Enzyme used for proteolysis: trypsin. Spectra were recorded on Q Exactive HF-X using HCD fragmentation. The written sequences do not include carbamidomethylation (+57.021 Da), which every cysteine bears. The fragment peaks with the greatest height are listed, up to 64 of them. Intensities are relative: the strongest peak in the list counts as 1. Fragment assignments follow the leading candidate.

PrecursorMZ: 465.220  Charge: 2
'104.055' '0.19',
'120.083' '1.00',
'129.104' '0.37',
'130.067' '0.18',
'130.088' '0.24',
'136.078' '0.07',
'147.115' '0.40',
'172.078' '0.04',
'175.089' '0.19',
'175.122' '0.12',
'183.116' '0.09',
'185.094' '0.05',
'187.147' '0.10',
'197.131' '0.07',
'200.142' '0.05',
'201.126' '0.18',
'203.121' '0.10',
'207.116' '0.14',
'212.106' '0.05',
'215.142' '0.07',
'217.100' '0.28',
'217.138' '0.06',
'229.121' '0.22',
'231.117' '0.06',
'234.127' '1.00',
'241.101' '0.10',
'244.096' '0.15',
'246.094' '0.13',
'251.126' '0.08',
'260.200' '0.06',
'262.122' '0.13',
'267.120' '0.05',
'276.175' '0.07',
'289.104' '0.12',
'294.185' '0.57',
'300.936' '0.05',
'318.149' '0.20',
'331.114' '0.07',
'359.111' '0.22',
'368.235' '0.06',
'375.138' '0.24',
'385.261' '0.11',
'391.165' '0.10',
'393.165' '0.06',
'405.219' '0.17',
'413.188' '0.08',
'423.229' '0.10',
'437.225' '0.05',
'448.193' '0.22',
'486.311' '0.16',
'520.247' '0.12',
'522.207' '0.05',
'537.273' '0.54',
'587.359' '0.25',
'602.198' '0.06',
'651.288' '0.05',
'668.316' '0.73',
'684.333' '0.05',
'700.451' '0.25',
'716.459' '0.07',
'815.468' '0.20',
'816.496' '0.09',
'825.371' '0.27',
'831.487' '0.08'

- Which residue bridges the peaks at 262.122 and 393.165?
  Observed 131.043, residue mass 131.040, matched to methionine (M).

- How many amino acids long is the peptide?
  7 residues in total.

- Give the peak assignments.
  147.12 y1; 294.19 y2; 423.23 y3; 537.27 y4; 668.32 y5; 262.12 b2; 393.17 b3; 129.10 y1-H2O; 130.09 y1-NH3; 276.18 y2-H2O; 405.22 y3-H2O; 520.25 y4-NH3; 651.29 y5-NH3; 234.13 a2; 244.10 int. NE; 246.09 int. MN; 375.14 int. MNE; 391.17 int. NEF; 522.21 int. FMNE; 104.06 imm. M; 120.08 imm. F

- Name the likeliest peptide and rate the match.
  NFMNEFK
Confidence: 0.99

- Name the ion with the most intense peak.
  m/z 120.083 represents imm. F, namely the immonium ion of phenylalanine.

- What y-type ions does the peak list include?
  y1, y2, y3, y4 and y5.

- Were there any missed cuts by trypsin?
  No site was missed.